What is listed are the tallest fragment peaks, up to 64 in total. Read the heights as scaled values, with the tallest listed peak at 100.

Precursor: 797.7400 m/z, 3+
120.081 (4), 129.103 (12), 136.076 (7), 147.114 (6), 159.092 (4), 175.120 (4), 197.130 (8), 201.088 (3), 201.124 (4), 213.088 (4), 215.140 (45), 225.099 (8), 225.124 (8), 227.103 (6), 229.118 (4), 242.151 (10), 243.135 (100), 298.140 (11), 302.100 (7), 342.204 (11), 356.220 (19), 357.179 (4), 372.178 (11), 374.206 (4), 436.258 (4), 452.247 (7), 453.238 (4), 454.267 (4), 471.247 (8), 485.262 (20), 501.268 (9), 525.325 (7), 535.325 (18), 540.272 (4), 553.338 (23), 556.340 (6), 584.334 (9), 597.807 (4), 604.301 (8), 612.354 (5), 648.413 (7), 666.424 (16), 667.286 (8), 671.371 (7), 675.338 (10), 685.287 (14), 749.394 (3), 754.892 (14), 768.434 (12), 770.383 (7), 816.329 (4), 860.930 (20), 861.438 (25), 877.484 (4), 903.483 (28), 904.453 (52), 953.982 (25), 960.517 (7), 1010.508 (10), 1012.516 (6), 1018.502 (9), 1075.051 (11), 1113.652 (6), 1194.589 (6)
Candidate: LELEVSPDPASQILEHTQGAEK
Estimated confidence: 90%
Competing matches: -
Chemical formula: C103H167N27O38 | Theoretical neutral mass: 2390.1965 Da | Explained intensity: 60% | Cleavages seen: 9 of 21 | Protein match: FK506-binding protein-like (FKBPL, Q9UIM3) | Location: 47-68 | Species: Homo sapiens
Peak annotations: 129.103 = y1-H2O | 147.114 = y1 | 201.088 = int AE | 201.124 = int EV-CO | 213.088 = int PD | 215.140 = a2 | 225.124 = b2-H2O | 229.118 = int EV | 242.151 = int QI | 243.135 = b2 | 342.204 = int LEV | 356.220 = b3 | 372.178 = int ELE | 471.247 = int ELEV | 485.262 = b4 | 556.340 = a5 | 584.334 = b5 | 671.371 = b6 | 754.892 = y14²⁺ | 770.383 = y7 | 860.930 = y16²⁺ | 861.438 = y16²⁺ 13C | 904.453 = y17²⁺ | 953.982 = y18²⁺ | 1012.516 = y9 | 1018.502 = y19²⁺ | 1075.051 = y20²⁺

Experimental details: Origin (species): Homo sapiens. Fragmentation by HCD.